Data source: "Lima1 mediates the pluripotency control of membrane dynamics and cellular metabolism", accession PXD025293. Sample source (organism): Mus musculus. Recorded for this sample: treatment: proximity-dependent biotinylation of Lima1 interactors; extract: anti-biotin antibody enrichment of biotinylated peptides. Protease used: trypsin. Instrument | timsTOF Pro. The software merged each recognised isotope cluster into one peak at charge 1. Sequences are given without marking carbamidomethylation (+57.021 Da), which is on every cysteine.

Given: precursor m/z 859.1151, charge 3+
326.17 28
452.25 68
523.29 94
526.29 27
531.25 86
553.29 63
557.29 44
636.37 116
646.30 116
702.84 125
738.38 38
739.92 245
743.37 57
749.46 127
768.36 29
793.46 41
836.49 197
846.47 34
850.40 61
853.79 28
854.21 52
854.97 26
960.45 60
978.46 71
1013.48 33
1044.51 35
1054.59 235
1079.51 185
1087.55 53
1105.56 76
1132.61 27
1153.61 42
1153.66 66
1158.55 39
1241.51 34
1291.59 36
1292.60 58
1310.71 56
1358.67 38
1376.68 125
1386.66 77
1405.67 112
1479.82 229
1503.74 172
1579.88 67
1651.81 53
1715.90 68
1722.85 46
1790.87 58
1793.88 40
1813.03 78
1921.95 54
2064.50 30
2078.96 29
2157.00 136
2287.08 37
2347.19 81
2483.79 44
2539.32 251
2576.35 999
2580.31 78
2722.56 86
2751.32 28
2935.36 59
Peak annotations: 452.25: y4; 523.29: y5 +A; 636.37: y6 +L; 749.46: y7 +I; 836.49: y8 +S; 1054.59: y10 +FA; 1153.66: y11 +V; 739.92: y14^2 +PDI; 1579.88: y15 +T; 702.84: b13-H2O^2; 1921.95: b18-H2O; 326.17: PDI internal
Assignment: IHCAIDASQTPDIVFASILAAFSK - 0.90
Monoisotopic mass: 2574.3152 Da
Mass error: +3.2 ppm
Intensity explained: 24%
Measured neutral mass: 2574.323 Da